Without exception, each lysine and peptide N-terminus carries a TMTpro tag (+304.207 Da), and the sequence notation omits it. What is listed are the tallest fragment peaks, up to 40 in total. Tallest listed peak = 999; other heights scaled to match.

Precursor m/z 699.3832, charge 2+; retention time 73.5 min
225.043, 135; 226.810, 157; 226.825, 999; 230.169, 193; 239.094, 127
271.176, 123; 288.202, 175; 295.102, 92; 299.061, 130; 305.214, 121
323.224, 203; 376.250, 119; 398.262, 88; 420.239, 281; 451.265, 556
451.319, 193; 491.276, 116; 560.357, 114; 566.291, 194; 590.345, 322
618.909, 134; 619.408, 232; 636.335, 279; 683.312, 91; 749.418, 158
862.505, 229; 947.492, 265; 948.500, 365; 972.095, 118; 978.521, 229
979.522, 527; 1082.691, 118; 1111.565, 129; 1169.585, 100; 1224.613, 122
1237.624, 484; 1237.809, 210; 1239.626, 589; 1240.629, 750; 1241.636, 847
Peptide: DAVLEDYLR, 99%
Modified residues: only the fixed ones
Error: -0.3 ppm
Cleavages seen: 6 of 8
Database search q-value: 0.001
Source protein: Tyrosine specific protein phosphatase (Bd0771, Q6MPS3)
Observed mass: 1396.752 Da
Order taken from the database: L4-E5, L8-R9
Interpreted peaks:
y3 451.265
b3 590.345
b1 420.239
b6 947.492
y8 978.521
y4 566.291
y2 288.202
y2-NH3 271.176
cleaved tag 305.214
b2 491.276

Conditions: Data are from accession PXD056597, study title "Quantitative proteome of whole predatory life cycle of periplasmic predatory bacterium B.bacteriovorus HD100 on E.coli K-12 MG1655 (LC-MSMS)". The biological source of the sample is Bdellovibrio bacteriovorus HD100. Experimental condition: strain: HD100 and K-12 MG1655; material: cell pellet; genotype: wild type; medium: Ca/HEPES buffer. Cleaved with trypsin. Instrument | Orbitrap Fusion Lumos.